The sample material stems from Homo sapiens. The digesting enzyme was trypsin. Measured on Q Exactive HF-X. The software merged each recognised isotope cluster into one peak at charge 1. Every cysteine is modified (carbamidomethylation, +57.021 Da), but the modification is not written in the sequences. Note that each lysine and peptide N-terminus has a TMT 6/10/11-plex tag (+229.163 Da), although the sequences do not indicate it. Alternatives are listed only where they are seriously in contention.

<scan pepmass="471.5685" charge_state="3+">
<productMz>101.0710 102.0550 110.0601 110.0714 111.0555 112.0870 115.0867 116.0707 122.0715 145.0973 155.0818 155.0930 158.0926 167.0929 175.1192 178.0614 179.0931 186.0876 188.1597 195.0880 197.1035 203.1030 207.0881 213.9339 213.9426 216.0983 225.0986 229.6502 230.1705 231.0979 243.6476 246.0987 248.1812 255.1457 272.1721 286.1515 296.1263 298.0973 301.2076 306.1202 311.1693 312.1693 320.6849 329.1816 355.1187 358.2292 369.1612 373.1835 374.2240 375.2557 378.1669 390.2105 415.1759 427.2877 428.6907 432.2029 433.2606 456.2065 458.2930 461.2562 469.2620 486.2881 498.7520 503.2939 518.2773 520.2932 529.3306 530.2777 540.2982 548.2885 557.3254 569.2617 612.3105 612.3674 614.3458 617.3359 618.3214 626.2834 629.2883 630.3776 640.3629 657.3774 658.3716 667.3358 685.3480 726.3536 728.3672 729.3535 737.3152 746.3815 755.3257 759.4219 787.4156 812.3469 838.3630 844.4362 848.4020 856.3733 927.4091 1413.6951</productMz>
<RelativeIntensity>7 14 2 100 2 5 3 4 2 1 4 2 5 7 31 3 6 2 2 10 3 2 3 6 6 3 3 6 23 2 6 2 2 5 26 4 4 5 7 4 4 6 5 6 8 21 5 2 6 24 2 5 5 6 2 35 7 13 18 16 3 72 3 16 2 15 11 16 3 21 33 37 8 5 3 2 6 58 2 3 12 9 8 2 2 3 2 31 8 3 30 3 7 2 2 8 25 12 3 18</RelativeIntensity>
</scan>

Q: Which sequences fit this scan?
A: AGQATEGHCPR, near certain

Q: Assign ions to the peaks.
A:
175.1192  y(1)
272.1721  y(2)
432.2029  y(3)
569.2617  y(4)
626.2834  y(5)
755.3257  y(6)
378.1669  y(6)++
856.3733  y(7)
428.6907  y(7)++
927.4091  y(8)
301.2076  b(1)
358.2292  b(2)
486.2881  b(3)
557.3254  b(4)
658.3716  b(5)
787.4156  b(6)
844.4362  b(7)
158.0926  y(1)-NH3
255.1457  y(2)-NH3
415.1759  y(3)-NH3
737.3152  y(6)-H2O
369.1612  y(6)-H2O++
838.3630  y(7)-H2O
469.2620  b(3)-NH3
540.2982  b(4)-NH3
640.3629  b(5)-H2O
458.2930  a(3)
529.3306  a(4)
630.3776  a(5)
759.4219  a(6)
167.0929  GH-CO internal
186.0876  GQ internal
195.0880  GH internal
203.1030  TE-CO internal
231.0979  TE internal
298.0973  HC internal
355.1187  GHC internal
101.0710  immonium Q
102.0550  immonium E
110.0714  immonium H
112.0870  immonium R-NH3
230.1705  whole tag

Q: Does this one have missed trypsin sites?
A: None were missed.

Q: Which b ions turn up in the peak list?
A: b1, b2, b3, b4, b5, b6 and b7.

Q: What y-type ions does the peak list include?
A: y1, y2, y3, y4, y5, y6, y7 and y8.

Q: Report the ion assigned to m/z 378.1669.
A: m/z 378.1669: y(6)++, the last 6 residues (EGHCPR), charge 2+.